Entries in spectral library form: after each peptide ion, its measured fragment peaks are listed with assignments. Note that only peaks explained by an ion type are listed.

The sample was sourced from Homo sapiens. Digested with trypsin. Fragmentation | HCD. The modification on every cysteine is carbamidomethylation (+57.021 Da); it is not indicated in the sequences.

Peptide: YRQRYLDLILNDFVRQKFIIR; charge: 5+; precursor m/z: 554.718
120.081 14 imm F
136.075 4 imm Y
157.108 1 y1-18
175.119 14 y1
199.180 4 int LI-28
201.122 4 int LD-28
227.175 2 int LI
228.134 2 int LN
229.118 2 int LD
233.164 3 int FI-28
261.159 2 int FI
271.175 2 y2-17
288.202 9 y2
302.670 2 b4^2
303.145 1 b2-17
320.168 1 b2
401.286 16 y3
402.919 2 y9^3
413.261 2 int RQK
440.743 2 b6^2
480.805 4 y7^2
489.251 1 b7-18^2
489.745 4 b7-17^2
498.255 100 b7^2
512.327 2 int VRQK
521.828 2 y8-17^2
530.342 16 y8^2
546.285 2 b8-17^2
548.356 10 y4
551.315 3 p-17^5
551.514 2 p-17^5 13C
551.716 3 p-17^5 13C2
551.916 2 p-17^5 13C3
595.365 2 y9-17^2
595.867 2 y9-17^2 13C
603.876 24 y9^2
611.340 44 b9^2
652.879 4 y10-17^2
661.389 18 y10^2
667.881 13 b10^2
676.452 1 y5
698.710 2 b16^3
709.405 2 y11-18^2
709.900 11 y11-17^2
718.411 33 y11^2
724.901 6 b11^2
741.408 5 b17^3
741.745 7 b17^3 13C
750.372 1 b5-17
766.439 6 y12-17^2
773.899 5 b12-17^2
774.952 12 y12^2
782.416 9 b12^2
782.918 10 b12^2 13C
804.505 2 y6
978.480 3 b7-17
1091.557 2 b8-17
Est. probability: 99%